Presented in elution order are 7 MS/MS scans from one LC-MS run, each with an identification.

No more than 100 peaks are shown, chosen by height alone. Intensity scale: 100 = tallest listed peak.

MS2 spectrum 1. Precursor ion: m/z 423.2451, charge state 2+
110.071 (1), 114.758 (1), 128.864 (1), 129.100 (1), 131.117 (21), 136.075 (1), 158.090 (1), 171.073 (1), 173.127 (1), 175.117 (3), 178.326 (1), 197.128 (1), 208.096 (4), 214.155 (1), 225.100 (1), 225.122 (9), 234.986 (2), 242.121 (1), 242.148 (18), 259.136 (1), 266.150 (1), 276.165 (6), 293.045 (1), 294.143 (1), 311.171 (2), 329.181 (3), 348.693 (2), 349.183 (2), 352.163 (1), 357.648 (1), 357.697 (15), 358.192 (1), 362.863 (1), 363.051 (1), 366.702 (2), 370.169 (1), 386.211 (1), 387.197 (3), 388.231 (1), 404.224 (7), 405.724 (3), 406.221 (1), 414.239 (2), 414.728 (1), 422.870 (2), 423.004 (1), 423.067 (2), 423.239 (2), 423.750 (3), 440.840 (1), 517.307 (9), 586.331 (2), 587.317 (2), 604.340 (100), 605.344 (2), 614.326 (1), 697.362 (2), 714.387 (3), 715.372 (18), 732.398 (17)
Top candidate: LQSLQTR
Confidence: 0.99
Mods: none | Protein match: Polynucleotide 5'-hydroxyl-kinase GRC3 (CLP1, A0A0K3CKY7)
Labelled peaks: 175.117 -> y1; 276.165 -> y2; 404.224 -> y3; 517.307 -> y4; 604.340 -> y5; 732.398 -> y6; 366.702 -> y6^2+; 242.148 -> b2; 329.181 -> b3; 158.090 -> y1-NH3; 259.136 -> y2-NH3; 386.211 -> y3-H2O; 387.197 -> y3-NH3; 586.331 -> y5-H2O; 587.317 -> y5-NH3; 714.387 -> y6-H2O; 715.372 -> y6-NH3; 357.697 -> y6-H2O^2+; 358.192 -> y6-NH3^2+; 225.122 -> b2-NH3; 311.171 -> b3-H2O; 214.155 -> a2; 414.239 -> prec-H2O^2+; 414.728 -> prec-NH3^2+; 605.344 -> y5 iso1

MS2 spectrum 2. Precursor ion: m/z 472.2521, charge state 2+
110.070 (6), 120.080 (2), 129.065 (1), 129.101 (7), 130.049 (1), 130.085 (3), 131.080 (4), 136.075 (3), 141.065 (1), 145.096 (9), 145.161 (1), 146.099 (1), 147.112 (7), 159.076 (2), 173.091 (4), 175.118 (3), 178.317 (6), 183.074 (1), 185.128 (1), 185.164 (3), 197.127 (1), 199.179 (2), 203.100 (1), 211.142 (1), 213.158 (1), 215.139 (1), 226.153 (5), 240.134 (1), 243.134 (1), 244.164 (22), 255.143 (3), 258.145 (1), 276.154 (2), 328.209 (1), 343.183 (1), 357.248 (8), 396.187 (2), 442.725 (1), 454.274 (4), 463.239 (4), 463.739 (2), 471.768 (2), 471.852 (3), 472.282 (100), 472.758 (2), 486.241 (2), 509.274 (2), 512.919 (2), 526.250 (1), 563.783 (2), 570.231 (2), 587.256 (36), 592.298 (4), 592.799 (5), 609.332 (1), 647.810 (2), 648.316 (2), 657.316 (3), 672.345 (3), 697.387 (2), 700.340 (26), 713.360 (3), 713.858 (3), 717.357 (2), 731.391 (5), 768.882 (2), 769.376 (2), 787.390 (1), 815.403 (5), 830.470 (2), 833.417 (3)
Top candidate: RWEDLPK
Confidence: 0.95
Mods: none
Labelled peaks: 147.112 -> y1; 244.164 -> y2; 357.248 -> y3; 787.390 -> y6; 343.183 -> b2; 587.256 -> b4; 700.340 -> b5; 129.101 -> y1-H2O; 130.085 -> y1-NH3; 226.153 -> y2-H2O; 454.274 -> y4-H2O; 570.231 -> b4-NH3; 672.345 -> a5; 463.239 -> prec-H2O^2+; 211.142 -> internal LP; 463.739 -> prec-H2O^2+ iso1

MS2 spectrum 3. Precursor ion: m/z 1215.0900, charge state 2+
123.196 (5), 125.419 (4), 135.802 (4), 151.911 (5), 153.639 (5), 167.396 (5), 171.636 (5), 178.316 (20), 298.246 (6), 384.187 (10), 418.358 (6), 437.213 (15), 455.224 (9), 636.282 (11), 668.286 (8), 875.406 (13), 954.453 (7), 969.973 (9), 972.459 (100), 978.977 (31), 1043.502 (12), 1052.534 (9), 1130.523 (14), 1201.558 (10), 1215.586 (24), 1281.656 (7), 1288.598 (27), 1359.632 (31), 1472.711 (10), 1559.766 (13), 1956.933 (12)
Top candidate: SAAATAPQTASIASASAPPAASEDASK
Confidence: 0.90
Mods: none | Protein match: Maintenance of telomere capping protein 1 (FGENESH: predicted gene_8.230, A0A0K3CFL7)
Labelled peaks: 636.282 -> y6; 875.406 -> y9; 972.459 -> y10; 1043.502 -> y11; 1130.523 -> y12; 1201.558 -> y13; 1288.598 -> y14; 1359.632 -> y15; 1472.711 -> y16; 1559.766 -> y17; 1956.933 -> y21; 978.977 -> y21^2+; 954.453 -> y10-H2O; 969.973 -> y21-H2O^2+; 384.187 -> b5-H2O; 455.224 -> b6-H2O; 1052.534 -> b12-H2O; 1281.656 -> b15-H2O

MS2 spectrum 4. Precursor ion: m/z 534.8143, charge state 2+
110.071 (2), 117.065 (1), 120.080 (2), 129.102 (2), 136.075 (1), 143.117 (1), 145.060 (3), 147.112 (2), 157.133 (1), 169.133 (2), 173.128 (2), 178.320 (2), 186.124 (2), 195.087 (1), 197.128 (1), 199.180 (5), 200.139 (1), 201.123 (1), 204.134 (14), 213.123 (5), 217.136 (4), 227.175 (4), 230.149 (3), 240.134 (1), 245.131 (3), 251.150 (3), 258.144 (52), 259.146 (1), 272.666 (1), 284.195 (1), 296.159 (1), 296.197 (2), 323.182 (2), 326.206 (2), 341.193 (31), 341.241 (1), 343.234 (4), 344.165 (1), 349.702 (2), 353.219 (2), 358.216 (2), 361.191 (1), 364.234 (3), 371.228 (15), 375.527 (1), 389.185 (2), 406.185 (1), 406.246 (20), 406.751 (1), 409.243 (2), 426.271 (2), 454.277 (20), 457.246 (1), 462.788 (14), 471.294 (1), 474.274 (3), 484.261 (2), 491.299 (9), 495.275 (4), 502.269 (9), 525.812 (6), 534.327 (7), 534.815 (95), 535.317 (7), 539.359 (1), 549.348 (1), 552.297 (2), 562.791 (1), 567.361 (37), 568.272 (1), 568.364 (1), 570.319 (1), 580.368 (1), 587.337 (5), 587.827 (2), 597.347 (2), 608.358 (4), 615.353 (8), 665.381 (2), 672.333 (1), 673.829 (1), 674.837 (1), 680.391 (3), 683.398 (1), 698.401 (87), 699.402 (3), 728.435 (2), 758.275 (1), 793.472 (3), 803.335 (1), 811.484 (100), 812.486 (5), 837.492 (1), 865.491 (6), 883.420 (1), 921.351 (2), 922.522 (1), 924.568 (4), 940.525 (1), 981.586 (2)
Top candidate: SGILMLIHGK
Confidence: 0.99
Mods: none
Labelled peaks: 147.112 -> y1; 204.134 -> y2; 341.193 -> y3; 454.277 -> y4; 567.361 -> y5; 698.401 -> y6; 349.702 -> y6^2+; 811.484 -> y7; 406.246 -> y7^2+; 924.568 -> y8; 462.788 -> y8^2+; 981.586 -> y9; 491.299 -> y9^2+; 145.060 -> b2; 258.144 -> b3; 371.228 -> b4; 502.269 -> b5; 615.353 -> b6; 728.435 -> b7; 865.491 -> b8; 922.522 -> b9; 129.102 -> y1-H2O; 186.124 -> y2-H2O; 323.182 -> y3-H2O; 240.134 -> b3-H2O; 353.219 -> b4-H2O; 484.261 -> b5-H2O; 597.347 -> b6-H2O; 117.065 -> a2; 230.149 -> a3; 343.234 -> a4; 474.274 -> a5; 525.812 -> prec-H2O^2+; 534.815 -> prec^2+; 195.087 -> internal HG; 199.180 -> internal IL-CO; 217.136 -> internal LM-CO; 227.175 -> internal IL; 245.131 -> internal LM; 251.150 -> internal IH; 284.195 -> internal GIL; 358.216 -> internal ILM; 364.234 -> internal LIH; 495.275 -> internal MLIH; 110.071 -> immonium H; 259.146 -> b3 iso1; 406.751 -> y7^2+ iso1; 535.317 -> prec^2+ iso1; 568.364 -> y5 iso1; 699.402 -> y6 iso1; 812.486 -> y7 iso1

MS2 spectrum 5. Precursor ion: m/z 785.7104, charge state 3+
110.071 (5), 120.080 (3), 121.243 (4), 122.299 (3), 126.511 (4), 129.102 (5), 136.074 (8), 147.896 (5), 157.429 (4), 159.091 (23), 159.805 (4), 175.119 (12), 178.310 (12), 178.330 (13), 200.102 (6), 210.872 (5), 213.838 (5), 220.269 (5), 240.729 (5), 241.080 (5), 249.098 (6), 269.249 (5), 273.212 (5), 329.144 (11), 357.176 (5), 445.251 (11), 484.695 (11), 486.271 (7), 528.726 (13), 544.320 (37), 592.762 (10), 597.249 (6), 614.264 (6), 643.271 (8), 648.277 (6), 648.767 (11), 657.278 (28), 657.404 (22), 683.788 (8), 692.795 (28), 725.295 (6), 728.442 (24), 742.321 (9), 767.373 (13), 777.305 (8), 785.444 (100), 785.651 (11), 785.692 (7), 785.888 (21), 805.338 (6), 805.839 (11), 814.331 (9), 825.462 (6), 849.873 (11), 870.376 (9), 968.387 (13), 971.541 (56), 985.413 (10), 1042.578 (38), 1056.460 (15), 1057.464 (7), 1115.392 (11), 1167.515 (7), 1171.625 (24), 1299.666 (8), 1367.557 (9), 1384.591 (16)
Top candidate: QHGGYAQQDAQEAWGAIVQAAR
Confidence: 0.99
Mods: none
Labelled peaks: 175.119 -> y1; 445.251 -> y4; 544.320 -> y5; 657.404 -> y6; 728.442 -> y7; 971.541 -> y9; 486.271 -> y9^2+; 1042.578 -> y10; 1171.625 -> y11; 1299.666 -> y12; 614.264 -> b6; 742.321 -> b7; 870.376 -> b8; 985.413 -> b9; 1056.460 -> b10; 528.726 -> b10^2+; 592.762 -> b11^2+; 657.278 -> b12^2+; 1384.591 -> b13; 692.795 -> b13^2+; 814.331 -> b15^2+; 849.873 -> b16^2+; 249.098 -> b2-NH3; 597.249 -> b6-NH3; 725.295 -> b7-NH3; 968.387 -> b9-NH3; 484.695 -> b9-NH3^2+; 648.277 -> b12-H2O^2+; 648.767 -> b12-NH3^2+; 1367.557 -> b13-NH3; 683.788 -> b13-H2O^2+; 805.338 -> b15-H2O^2+; 805.839 -> b15-NH3^2+; 200.102 -> internal AQ; 329.144 -> internal AQE; 110.071 -> immonium H; 136.074 -> immonium Y; 159.091 -> immonium W; 1057.464 -> b10 iso1

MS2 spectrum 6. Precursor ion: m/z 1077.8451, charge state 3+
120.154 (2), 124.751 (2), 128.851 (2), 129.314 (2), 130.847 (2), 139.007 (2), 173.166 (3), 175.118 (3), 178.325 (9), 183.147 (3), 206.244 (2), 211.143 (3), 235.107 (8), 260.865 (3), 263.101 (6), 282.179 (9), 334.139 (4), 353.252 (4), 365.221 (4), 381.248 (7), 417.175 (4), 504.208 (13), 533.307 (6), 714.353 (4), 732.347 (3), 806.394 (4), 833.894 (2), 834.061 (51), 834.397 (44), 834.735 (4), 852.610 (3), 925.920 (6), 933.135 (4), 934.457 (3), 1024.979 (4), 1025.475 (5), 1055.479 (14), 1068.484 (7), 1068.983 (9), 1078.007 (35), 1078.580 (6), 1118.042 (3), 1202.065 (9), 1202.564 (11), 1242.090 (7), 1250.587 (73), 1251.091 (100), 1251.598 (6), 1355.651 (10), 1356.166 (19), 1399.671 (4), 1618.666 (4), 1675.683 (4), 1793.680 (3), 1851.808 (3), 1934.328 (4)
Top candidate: DFATSPLPPAVSPTPSVSDMYHQTGDTGSIR
Confidence: 0.90
Mods: none
Labelled peaks: 175.118 -> y1; 533.307 -> y5; 806.394 -> y8; 934.457 -> y9; 833.894 -> y15^2+; 925.920 -> y17^2+; 1024.979 -> y19^2+; 1068.484 -> y20^2+; 1118.042 -> y21^2+; 1202.065 -> y23^2+; 1250.587 -> y24^2+; 1355.651 -> y26^2+; 263.101 -> b2; 334.139 -> b3; 732.347 -> b7; 1242.090 -> y24-NH3^2+; 417.175 -> b4-H2O; 504.208 -> b5-H2O; 714.353 -> b7-H2O; 235.107 -> a2; 183.147 -> internal PL-CO; 211.143 -> internal PL; 1025.475 -> y19^2+ iso1; 1068.983 -> y20^2+ iso1; 1202.564 -> y23^2+ iso1; 1251.091 -> y24^2+ iso1; 1251.598 -> y24^2+ iso2

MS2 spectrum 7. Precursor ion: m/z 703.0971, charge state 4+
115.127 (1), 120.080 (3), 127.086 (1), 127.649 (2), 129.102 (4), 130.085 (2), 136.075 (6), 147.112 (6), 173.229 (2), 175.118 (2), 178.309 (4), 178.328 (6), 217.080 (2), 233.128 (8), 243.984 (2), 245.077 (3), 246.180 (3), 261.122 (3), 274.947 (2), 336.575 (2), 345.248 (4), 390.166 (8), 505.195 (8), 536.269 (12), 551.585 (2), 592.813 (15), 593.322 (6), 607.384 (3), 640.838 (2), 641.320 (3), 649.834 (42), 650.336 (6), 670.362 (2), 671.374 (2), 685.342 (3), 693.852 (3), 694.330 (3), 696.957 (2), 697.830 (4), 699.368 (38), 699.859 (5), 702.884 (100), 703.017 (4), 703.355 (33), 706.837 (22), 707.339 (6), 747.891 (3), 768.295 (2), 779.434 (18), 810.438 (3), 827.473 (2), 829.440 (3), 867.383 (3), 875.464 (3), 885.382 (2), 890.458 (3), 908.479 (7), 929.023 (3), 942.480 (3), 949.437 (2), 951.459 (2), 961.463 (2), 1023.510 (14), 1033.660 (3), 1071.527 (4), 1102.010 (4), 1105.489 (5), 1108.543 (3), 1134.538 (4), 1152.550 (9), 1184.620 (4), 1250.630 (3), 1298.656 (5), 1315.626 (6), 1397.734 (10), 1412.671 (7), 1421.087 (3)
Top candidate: KPGHFFLDELNVPYEDEGDYVVVK
Confidence: 0.99
Mods: none | Protein match: Thiazole biosynthetic enzyme (FGENESH: predicted gene_9.38, A0A0K3CNT2)
Labelled peaks: 147.112 -> y1; 246.180 -> y2; 345.248 -> y3; 607.384 -> y5; 779.434 -> y7; 908.479 -> y8; 1023.510 -> y9; 1152.550 -> y10; 1315.626 -> y11; 1412.671 -> y12; 706.837 -> y12^2+; 827.473 -> b7; 942.480 -> b8; 1071.527 -> b9; 536.269 -> b9^2+; 1184.620 -> b10; 592.813 -> b10^2+; 1298.656 -> b11; 649.834 -> b11^2+; 1397.734 -> b12; 699.368 -> b12^2+; 747.891 -> b13^2+; 829.440 -> b14^2+; 951.459 -> b16^2+; 1102.010 -> b19^2+; 129.102 -> y1-H2O; 130.085 -> y1-NH3; 890.458 -> y8-H2O; 1134.538 -> y10-H2O; 697.830 -> y12-H2O^2+; 810.438 -> b7-NH3; 640.838 -> b11-H2O^2+; 641.320 -> b11-NH3^2+; 245.077 -> internal DE; 390.166 -> internal PYE; 505.195 -> internal PYED; 120.080 -> immonium F; 136.075 -> immonium Y; 650.336 -> b11^2+ iso1; 707.339 -> y12^2+ iso1

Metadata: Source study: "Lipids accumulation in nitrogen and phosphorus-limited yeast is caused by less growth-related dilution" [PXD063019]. Species in the dataset: Yarrowia lipolytica and Rhodotorula toruloides. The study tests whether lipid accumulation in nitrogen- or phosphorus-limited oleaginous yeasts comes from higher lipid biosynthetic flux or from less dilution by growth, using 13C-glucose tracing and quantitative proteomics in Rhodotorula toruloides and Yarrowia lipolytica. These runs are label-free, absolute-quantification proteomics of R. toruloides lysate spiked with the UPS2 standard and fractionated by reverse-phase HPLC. Experimental condition: strain: IFO0880; material: cells; method: label-free data-dependent acquisition, Orbitrap Fusion Lumos. The proteins were cleaved with trypsin. Peptides were fragmented with HCD.